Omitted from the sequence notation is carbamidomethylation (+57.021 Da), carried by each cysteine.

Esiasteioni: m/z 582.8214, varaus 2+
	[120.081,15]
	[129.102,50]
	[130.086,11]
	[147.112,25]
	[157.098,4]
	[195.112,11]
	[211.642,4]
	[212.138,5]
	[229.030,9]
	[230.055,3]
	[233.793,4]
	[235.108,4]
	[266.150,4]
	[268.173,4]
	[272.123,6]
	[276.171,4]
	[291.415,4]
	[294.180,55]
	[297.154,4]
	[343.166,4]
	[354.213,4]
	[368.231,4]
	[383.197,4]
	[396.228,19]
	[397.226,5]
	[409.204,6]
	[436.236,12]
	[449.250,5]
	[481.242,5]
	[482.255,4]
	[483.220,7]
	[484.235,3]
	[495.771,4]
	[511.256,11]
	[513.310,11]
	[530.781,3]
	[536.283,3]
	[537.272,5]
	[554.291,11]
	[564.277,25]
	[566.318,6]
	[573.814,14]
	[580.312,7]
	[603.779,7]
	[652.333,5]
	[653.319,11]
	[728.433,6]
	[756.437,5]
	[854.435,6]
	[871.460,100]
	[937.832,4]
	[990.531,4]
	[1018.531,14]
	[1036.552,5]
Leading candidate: KRLDGSVDFK (confident, 99%)
Formula: C51H85N15O16
Precursor mass error: -1.4 ppm
Bonds covered: 5 of 9
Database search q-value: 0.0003
Protein match: Fibrinogen gamma chain (FGG, P02679)
Peak labels:
120.081,imm F
129.102,y1-H2O
130.086,y1-NH3
147.112,y1
268.173,b2-NH3
276.171,y2-H2O
294.180,y2
409.204,y3
436.236,b8²⁺
513.310,b4
573.814,p-H2O²⁺
652.333,y6
756.437,b7
854.435,b8-NH3
871.460,b8
990.531,a9
1018.531,b9
1036.552,y9

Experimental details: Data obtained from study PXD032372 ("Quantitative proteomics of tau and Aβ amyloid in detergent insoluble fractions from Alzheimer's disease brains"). Organism of origin: Homo sapiens. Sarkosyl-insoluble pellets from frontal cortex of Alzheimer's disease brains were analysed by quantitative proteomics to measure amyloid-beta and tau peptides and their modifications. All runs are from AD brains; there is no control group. The sample: material: frontal cortex; clinical group: Alzheimer's disease. Protease used: Lys-N. Which instrument and fragmentation? Orbitrap Eclipse and HCD.